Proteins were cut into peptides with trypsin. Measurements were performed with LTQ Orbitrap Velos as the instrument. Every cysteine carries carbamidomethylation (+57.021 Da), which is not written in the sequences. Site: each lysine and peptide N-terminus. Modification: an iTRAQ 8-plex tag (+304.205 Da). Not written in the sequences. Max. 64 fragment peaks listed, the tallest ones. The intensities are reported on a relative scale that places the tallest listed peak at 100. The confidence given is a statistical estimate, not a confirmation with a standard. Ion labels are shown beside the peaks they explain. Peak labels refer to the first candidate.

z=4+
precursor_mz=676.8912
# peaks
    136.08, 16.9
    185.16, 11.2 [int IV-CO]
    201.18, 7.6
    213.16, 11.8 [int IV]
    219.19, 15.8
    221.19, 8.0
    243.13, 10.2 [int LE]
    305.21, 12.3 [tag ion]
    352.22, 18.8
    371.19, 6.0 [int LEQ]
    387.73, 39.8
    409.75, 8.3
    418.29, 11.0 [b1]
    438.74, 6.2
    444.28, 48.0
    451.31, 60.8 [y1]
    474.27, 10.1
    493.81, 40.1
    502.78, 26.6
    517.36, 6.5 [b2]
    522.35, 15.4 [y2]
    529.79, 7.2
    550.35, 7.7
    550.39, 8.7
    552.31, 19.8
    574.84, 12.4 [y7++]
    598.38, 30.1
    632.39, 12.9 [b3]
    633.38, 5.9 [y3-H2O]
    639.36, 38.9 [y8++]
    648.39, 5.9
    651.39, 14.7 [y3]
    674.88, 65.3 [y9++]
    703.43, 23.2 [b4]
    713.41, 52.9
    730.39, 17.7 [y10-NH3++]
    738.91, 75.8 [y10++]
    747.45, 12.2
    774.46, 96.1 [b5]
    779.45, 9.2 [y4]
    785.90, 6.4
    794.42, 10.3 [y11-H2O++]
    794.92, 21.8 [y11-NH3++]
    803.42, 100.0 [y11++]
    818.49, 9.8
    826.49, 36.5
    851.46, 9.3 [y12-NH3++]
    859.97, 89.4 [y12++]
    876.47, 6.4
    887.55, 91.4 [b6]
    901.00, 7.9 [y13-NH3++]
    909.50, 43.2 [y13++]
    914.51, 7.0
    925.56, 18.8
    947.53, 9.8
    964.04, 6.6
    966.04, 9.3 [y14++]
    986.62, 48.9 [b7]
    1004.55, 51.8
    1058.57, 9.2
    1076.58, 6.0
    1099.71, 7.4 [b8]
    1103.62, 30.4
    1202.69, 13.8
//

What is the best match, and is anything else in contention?
LVDAAIVLEQAENRVQEAK (0.99)

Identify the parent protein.
GRIP domain-containing protein (PTTT1_LOCUS2372, A0A8J9T4M7), residues 90 to 108.

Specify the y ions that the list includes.
y1, y2, y3, y4, y7, y8, y9, y10, y11, y12, y13 and y14.

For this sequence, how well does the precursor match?
The theoretical m/z is 676.8918, which gives an error of -0.9 ppm.

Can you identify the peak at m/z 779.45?
m/z 779.45 represents y4, namely the last 4 residues (QEAK), charge 1+.